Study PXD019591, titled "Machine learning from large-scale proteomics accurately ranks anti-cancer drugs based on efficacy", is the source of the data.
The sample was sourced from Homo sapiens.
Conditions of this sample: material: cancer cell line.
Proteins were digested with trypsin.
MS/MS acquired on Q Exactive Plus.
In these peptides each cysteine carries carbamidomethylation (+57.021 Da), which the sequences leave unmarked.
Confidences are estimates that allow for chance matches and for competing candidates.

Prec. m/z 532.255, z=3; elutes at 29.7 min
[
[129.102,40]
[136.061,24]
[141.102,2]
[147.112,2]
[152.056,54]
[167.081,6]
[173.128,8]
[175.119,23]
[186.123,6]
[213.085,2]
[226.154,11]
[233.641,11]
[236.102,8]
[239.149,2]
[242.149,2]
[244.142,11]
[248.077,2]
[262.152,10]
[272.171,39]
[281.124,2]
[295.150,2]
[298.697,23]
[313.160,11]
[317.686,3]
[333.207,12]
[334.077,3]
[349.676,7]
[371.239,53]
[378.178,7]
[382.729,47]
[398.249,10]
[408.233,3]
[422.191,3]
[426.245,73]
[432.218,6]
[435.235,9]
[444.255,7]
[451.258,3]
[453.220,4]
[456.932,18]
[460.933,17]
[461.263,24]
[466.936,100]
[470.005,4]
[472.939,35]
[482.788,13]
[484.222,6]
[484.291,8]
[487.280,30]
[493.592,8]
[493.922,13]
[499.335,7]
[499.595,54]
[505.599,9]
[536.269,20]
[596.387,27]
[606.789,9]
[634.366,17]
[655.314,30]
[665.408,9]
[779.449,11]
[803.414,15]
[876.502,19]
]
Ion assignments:
  175.12 y1 +R
  371.24 y3 +PV
  186.12 y3 2+
  499.34 y4 +K
  596.39 y5 +P
  298.70 y5 2+
  536.27 y9 2+
  244.14 b2 +RS
  665.41 y6-H3PO4
  333.21 y6-H3PO4 2+
  779.45 y7-H3PO4
  876.50 y8-H3PO4
  487.28 y9-H3PO4 2+
  313.16 b3-H3PO4
  426.25 b4-H3PO4
  262.15 b5-H3PO4 2+
  499.60 prec-H3PO4 3+
Peptide: RSS(+79.97)LPPNS(+79.97)PKPVR, probability 85%; alternatively RS(+79.97)SLPPNS(+79.97)PKPVR, probability 15%
Localization is not certain.
Modified residues: phosphorylation on S3 and phosphorylation on S8 | Calculated monoisotopic mass: 1593.7430 Da | Backbone bonds with an ion: 6 of 12 | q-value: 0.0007 | Organism: Homo sapiens | Precursor neutral mass: 1593.743 Da